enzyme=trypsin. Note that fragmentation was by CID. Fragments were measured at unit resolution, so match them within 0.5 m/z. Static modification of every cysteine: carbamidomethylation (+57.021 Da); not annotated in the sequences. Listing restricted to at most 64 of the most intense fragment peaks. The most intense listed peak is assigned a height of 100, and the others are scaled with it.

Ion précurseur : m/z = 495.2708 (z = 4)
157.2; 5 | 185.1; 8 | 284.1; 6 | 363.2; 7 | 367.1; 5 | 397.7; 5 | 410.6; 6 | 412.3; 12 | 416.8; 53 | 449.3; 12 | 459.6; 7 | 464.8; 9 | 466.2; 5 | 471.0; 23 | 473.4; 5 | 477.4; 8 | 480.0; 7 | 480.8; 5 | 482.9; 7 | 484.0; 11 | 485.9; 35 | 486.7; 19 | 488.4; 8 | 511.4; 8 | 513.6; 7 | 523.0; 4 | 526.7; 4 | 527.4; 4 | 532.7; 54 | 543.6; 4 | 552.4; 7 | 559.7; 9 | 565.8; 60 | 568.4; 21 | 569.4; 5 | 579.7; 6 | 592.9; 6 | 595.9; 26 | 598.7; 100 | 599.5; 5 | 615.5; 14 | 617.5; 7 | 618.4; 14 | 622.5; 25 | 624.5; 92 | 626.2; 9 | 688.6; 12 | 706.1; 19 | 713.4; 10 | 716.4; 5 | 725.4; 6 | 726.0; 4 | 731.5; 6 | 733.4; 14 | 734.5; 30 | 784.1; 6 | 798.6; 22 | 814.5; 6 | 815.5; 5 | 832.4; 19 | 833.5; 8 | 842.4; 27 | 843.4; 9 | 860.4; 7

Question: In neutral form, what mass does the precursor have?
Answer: Computed: 1977.054 Da. Method: (m/z − 1.00728) × 4.

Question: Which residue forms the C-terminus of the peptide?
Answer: Lysine (K).

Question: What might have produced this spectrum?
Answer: KIAVVGYGSQGHAHAQNLK (99%)

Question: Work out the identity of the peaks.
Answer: 412.3 b4+; 416.8 y12+++; 471.0 y13+++; 488.4 y9++; 511.4 b5+; 552.4 y10++; 568.4 b6+; 569.4 b6+ iso1; 595.9 y11++; 615.5 y12-H2O++; 624.5 y12++; 706.1 y13++; 713.4 b7-H2O+; 731.5 b7+; 734.5 y14++; 784.1 y15++

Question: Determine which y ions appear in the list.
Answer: y9, y10, y11, y12, y13, y14 and y15.

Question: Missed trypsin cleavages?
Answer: The chain stayed uncut after K1, which makes 1.